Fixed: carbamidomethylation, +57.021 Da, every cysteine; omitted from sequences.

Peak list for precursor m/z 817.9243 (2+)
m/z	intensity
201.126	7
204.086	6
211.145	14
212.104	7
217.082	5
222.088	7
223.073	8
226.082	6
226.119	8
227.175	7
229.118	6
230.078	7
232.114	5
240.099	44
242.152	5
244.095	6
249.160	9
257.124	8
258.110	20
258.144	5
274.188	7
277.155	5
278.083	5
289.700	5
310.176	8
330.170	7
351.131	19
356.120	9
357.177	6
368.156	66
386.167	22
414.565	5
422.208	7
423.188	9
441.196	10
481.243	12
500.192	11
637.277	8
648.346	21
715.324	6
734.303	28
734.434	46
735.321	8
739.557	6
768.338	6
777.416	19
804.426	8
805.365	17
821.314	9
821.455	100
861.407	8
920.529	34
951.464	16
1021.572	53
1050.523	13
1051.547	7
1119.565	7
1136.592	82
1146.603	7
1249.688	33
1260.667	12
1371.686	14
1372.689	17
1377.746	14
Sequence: EQQLDTVSPSYIVR
P(correct): 0.99
Modifications: none | Monoisotopic mass: 1633.8312 Da | Matched intensity: 61% | Backbone bonds with an ion: 8 of 13 | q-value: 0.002 | Source protein: Arylphorin (LOC113516268, Q24995) | Location: 490-503 | Protein's organism: Galleria mellonella | Specificity: one end was not made by the enzyme | Residues whose order the peaks leave open: E1-Q2, P9-I12, V13-R14
Ion assignments: 201.126 internal TV, 217.082 internal DT, 229.118 internal LD, 240.099 b_2-H2O, 242.152 internal QL, 249.160 internal YI-CO, 257.124 internal QQ, 258.110 b_2, 274.188 y_2, 277.155 internal YI, 330.170 internal LDT, 357.177 internal QLD, 368.156 b_3-H2O, 386.167 b_3, 481.243 b_4-H2O, 715.324 b_6, 734.434 y_6, 804.426 y_7-NH3, 821.455 y_7, 920.529 y_8, 1021.572 y_9, 1119.565 y_10-NH3, 1136.592 y_10, 1249.688 y_11, 1377.746 y_12

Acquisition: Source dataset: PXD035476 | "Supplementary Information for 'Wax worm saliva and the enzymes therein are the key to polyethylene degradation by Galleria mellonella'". Taxonomy: Galleria mellonella. The study asks whether wax worm (Galleria mellonella larva) saliva and its enzymes oxidize and depolymerize polyethylene. Saliva proteins were profiled by shotgun proteomics, and fractions from size exclusion and ion exchange chromatography were analysed to narrow down candidate oxidases. Conditions of this sample: material: saliva; time: larva; medium: beeswax. The peptides come from proteins digested with trypsin. These spectra were measured on Q Exactive HF.